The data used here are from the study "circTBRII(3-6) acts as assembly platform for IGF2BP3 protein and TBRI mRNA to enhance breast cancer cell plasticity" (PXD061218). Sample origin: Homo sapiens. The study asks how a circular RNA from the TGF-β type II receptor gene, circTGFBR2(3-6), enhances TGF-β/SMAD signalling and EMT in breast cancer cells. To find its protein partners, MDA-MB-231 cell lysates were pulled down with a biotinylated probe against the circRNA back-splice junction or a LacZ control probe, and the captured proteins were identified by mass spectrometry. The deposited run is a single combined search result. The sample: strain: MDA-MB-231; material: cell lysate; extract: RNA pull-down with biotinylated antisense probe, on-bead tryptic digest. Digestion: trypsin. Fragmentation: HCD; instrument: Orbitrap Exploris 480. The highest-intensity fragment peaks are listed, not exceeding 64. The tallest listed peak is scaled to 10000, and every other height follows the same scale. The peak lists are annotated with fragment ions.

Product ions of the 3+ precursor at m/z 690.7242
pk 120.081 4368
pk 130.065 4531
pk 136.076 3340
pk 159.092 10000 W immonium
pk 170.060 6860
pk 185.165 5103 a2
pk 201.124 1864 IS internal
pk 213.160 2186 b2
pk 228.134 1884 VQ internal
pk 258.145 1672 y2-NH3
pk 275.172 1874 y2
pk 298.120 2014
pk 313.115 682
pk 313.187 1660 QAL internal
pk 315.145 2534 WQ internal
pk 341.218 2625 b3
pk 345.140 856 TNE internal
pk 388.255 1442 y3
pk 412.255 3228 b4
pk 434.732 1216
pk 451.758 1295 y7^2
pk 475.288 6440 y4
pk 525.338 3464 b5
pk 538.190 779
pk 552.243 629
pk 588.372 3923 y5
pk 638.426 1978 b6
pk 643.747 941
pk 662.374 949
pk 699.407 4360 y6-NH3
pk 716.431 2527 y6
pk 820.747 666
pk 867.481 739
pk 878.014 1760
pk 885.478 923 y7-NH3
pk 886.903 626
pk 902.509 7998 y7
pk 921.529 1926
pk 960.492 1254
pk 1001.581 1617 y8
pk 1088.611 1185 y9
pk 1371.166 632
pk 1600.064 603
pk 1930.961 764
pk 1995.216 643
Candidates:
  IVQALLTNESVWQISLQK: firm
Mods: none; Precursor error: -0.6 ppm; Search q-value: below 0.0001; Protein's organism: Homo sapiens; Residues whose order the peaks leave open: I1-V2, T7-E9, Q17-K18